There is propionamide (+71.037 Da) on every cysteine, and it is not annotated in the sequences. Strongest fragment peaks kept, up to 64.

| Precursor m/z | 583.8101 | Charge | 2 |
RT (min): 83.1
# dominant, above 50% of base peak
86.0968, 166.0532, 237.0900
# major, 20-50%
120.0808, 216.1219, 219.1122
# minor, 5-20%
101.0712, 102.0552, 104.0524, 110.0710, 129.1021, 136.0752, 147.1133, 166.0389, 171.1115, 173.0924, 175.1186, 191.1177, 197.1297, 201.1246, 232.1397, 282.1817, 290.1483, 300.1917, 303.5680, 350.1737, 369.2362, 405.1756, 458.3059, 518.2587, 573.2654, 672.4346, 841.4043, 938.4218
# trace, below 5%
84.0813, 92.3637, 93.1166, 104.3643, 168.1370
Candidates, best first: {"FAADIISVLAM[+15.9949]": 0.99}
Calculated mass: 1165.6053 Da
Intensity explained: 70%
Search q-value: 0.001
From protein: 26S proteasome non-ATPase regulatory subunit 2 (PSMD2, P56701)
Residues: 121-131
Organism: Bos taurus
Neutral mass: 1165.606 Da
Residues the ladder does not order: F1-A2, I6-V8
Interpreted peaks: y1 = 166.05, y2 = 237.09, y3 = 350.17, b2 = 219.11, b3 = 290.15, b4 = 405.18, b5 = 518.26, y1-CH4SO = 102.06, y2-CH4SO = 173.09, a2 = 191.12, internal-IS = 201.12, internal-ISV-H2O = 282.18, internal-ISV = 300.19, immonium L/I = 86.10, immonium M = 104.05, immonium F = 120.08

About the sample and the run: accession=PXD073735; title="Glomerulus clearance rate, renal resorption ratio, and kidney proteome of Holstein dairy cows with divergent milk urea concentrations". The sample analysed here came from Bos taurus. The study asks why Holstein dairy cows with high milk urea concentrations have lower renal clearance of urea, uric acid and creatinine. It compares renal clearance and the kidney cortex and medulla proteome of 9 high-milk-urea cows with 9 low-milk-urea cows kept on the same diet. Enzyme used for proteolysis: trypsin. The measurements were made on Q Exactive HF.